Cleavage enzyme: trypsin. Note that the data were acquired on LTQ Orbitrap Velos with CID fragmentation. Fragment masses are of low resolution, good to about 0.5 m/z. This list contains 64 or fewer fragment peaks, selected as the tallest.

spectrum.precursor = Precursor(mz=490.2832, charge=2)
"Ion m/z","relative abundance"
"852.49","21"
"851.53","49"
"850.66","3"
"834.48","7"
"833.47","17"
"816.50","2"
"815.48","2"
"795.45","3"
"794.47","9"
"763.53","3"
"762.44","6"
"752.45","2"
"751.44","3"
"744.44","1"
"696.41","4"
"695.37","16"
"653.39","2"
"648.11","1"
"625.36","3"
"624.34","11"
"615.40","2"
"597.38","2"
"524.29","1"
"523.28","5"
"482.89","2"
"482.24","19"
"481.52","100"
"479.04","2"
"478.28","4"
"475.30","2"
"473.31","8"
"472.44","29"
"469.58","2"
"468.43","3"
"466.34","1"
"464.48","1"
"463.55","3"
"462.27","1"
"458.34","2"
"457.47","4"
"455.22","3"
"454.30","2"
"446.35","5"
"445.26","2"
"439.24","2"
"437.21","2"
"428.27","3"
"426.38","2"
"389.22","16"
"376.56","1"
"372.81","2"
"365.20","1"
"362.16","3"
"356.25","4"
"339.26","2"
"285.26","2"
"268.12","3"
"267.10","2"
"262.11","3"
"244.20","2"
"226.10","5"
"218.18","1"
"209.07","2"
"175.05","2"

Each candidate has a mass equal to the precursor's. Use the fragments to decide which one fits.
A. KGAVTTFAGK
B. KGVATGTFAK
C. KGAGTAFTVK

The answer is B, KGVATGTFAK. For the b and y ions, the match counts are 11 for A, 16 for B and 5 for C.

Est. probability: 99%
Interpreted peaks: 268.12 -> b3-NH3, 356.25 -> b4, 389.22 -> y8-H2O^2 or y8-NH3^2, 426.38 -> y9^2, 481.52 -> parent-H2O^2, 482.24 -> parent-NH3^2, 523.28 -> y5, 524.29 -> y5 isotope, 615.40 -> b7, 624.34 -> y6, 625.36 -> y6 isotope, 695.37 -> y7, 696.41 -> y7 isotope, 762.44 -> b8, 763.53 -> b8 isotope, 794.47 -> y8, 795.45 -> y8 isotope, 833.47 -> b9, 851.53 -> y9, 852.49 -> y9 isotope